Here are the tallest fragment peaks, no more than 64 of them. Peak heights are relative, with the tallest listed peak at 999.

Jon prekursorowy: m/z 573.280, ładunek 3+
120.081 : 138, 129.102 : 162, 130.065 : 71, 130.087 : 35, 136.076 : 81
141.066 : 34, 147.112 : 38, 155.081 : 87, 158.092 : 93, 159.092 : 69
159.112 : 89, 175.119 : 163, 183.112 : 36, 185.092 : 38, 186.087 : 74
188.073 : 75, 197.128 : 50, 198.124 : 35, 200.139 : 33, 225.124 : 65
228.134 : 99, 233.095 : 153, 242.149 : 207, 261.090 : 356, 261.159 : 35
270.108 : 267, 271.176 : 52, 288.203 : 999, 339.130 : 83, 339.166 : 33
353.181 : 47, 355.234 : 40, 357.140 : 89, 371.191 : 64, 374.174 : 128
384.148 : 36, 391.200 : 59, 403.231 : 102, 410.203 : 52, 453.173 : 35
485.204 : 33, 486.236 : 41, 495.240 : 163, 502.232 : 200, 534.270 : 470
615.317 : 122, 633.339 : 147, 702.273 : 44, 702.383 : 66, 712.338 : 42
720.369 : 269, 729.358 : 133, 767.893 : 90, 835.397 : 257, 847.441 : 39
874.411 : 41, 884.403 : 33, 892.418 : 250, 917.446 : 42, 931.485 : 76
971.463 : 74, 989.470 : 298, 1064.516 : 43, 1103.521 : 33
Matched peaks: internal PG at 155.08; y1-NH3 at 158.09; y1 at 175.12; internal LN-CO at 200.14; internal LN at 228.13; a2 at 233.10; internal LQ at 242.15; b2 at 261.09; internal PGD at 270.11; y2-NH3 at 271.18; y2 at 288.20; internal ELQ-H2O at 353.18; internal LQL at 355.23; internal PGDS at 357.14; internal ELQ at 371.19; b3 at 374.17; internal NPGD at 384.15; y3 at 403.23; b4-NH3 at 485.20; y9-H2O 2+ at 486.24; y9 2+ at 495.24; b4 at 502.23; y4 at 534.27; b5 at 615.32; y5 at 633.34; b6-NH3 at 712.34; y6 at 720.37; b6 at 729.36; y7 at 835.40; y8-H2O at 874.41; y8 at 892.42; y9-H2O at 971.46; y9 at 989.47; y10 at 1103.52
Assignment: MELQLNPGDSVMDIR
Certainty: high
Other contenders: nothing close
Backbone bonds with an ion: 13 of 14 | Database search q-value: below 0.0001 | Observed mass: 1716.818 Da | Order not shown by the fragments: M1-E2

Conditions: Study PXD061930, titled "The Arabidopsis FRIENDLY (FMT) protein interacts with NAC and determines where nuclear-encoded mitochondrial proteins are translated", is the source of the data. Source organism: Arabidopsis thaliana. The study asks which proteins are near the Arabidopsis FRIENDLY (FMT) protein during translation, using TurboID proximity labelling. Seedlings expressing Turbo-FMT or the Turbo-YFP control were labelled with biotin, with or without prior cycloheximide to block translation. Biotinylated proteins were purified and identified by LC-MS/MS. Sample details: material: seedlings; time: 8 days growth, 6 h biotin labelling; medium: liquid medium; extract: streptavidin-purified biotinylated proteins, on-bead trypsin digest. The proteins were cleaved with trypsin. Run on Q Exactive Plus.